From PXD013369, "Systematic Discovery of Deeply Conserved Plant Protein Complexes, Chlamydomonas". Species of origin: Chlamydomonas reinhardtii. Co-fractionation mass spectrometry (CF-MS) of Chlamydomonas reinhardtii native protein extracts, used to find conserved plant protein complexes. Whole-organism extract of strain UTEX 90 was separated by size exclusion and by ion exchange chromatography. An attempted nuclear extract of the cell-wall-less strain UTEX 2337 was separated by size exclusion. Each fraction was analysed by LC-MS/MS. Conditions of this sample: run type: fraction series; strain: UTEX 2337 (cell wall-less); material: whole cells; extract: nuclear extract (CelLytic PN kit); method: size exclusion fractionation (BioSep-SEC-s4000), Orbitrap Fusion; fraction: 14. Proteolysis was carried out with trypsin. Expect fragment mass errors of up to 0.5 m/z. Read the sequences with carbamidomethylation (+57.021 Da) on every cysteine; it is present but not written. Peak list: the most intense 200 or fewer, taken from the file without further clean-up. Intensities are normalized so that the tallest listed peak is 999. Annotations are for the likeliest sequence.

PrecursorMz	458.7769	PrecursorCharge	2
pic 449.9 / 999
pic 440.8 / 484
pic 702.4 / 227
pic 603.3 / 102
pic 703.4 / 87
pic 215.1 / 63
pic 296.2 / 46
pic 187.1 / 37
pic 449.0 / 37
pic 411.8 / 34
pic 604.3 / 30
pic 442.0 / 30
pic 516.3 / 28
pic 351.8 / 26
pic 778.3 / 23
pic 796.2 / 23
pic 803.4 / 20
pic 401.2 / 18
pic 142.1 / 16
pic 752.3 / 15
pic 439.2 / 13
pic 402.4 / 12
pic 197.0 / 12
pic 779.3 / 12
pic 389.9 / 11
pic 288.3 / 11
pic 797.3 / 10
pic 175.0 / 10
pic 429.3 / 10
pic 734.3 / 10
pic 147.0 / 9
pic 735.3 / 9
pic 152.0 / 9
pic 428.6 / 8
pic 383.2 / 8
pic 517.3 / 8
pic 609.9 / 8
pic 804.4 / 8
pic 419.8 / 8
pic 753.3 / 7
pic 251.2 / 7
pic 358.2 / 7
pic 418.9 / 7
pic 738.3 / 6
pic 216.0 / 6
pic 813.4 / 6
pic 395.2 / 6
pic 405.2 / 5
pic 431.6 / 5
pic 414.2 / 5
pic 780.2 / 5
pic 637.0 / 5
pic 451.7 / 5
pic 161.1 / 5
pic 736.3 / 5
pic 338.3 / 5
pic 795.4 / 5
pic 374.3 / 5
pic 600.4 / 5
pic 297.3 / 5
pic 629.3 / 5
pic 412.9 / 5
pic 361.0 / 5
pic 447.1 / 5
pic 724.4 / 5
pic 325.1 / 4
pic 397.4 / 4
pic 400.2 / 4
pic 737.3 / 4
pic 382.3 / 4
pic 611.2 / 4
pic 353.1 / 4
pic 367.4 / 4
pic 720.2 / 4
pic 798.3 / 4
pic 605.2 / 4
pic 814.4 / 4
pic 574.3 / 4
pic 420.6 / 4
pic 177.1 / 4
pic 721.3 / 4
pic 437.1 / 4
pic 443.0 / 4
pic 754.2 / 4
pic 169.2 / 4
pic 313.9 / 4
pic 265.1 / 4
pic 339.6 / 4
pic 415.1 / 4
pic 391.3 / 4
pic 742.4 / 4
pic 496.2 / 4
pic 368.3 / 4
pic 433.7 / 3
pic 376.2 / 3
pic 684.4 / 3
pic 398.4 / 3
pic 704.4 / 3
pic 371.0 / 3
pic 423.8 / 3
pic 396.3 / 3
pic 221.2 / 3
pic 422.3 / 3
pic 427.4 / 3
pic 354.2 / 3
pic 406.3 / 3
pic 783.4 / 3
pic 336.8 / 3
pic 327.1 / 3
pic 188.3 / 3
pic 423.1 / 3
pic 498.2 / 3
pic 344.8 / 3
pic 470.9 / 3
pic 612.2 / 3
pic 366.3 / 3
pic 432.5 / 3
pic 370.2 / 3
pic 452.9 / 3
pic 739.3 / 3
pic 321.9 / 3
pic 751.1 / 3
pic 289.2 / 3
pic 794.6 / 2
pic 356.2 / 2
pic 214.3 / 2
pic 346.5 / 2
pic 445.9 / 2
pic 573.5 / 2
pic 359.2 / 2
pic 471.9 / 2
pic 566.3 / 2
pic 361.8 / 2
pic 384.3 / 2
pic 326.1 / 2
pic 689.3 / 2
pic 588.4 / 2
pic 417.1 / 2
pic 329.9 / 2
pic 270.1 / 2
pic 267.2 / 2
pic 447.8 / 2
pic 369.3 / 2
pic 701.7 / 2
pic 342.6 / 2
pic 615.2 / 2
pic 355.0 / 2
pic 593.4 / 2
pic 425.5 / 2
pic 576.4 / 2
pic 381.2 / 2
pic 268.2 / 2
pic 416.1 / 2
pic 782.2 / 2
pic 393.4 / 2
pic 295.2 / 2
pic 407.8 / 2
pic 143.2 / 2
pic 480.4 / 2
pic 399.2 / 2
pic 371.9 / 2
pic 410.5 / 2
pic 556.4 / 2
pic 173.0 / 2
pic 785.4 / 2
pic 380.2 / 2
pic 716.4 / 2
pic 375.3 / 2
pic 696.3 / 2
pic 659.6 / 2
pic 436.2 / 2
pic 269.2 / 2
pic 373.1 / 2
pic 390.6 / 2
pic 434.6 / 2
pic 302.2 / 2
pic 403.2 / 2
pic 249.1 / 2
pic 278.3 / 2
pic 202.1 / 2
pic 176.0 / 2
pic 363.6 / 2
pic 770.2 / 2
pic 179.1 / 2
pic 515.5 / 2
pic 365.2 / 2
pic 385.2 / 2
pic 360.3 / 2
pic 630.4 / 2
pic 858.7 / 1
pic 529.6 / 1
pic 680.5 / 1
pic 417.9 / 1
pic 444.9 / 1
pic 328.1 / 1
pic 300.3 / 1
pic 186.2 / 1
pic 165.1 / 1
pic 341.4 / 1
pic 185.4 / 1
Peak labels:
- 187.1: a2
- 215.1: b2
- 296.2: b3-H2O
- 351.8: y6 2+
- 449.9: precursor-H2O 2+
- 603.3: y5
- 604.3: y5 13C
- 702.4: y6
- 703.4: y6 13C
- 803.4: y7
- 804.4: y7 13C
Peptide: LTVSDLLR
Match confidence: 0.99
Precursor mass error: +0.3 ppm
Matched intensity: 55%
Backbone bonds with an ion: 3 of 7
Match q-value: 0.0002
Protein: SAP domain-containing protein (CHLRE_13g607500v5, A0A2K3D1K3)
Position in protein: 61-68
Species: Chlamydomonas reinhardtii
Stretches of unproven order: S4-R8